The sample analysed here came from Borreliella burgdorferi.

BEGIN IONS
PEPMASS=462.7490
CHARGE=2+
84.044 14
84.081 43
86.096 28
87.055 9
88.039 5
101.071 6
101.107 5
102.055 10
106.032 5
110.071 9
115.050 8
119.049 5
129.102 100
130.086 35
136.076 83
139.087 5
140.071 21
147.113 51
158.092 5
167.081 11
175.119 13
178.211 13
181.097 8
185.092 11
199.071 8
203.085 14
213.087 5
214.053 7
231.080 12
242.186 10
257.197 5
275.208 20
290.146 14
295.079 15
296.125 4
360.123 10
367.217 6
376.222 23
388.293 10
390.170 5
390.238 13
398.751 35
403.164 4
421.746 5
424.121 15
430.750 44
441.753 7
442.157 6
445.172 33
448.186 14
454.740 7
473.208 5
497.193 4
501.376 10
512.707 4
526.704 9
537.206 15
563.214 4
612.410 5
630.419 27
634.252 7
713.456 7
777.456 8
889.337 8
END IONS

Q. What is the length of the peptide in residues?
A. 7 residues long.

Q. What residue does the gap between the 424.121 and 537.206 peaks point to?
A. The residue mass of leucine or isoleucine (L/I) is 113.084, which matches the gap of 113.085.

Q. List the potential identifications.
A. M[Oxidation]M[Oxidation]EILKK
Confidence: secure

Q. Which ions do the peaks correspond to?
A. 84.04 -> imm(E-H2O) | 84.08 -> imm(K-NH3) | 86.10 -> imm(L/I) | 101.11 -> imm(K) | 102.06 -> imm(E) | 129.10 -> y1-H2O | 130.09 -> y1-NH3 | 147.11 -> y1 | 231.08 -> b2-CH4SO | 257.20 -> y2-H2O | 275.21 -> y2 | 295.08 -> b2 | 360.12 -> b3-CH4SO | 388.29 -> y3 | 390.17 -> int(M[Oxidation]EI) | 424.12 -> b3 | 430.75 -> prec-CH4SO²⁺ | 473.21 -> b4-CH4SO | 501.38 -> y4 | 537.21 -> b4 | 612.41 -> y5-H2O | 630.42 -> y5 | 713.46 -> y6-CH4SO | 777.46 -> y6

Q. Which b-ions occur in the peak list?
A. b2, b3 and b4.

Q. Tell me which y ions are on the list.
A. y1, y2, y3, y4, y5 and y6.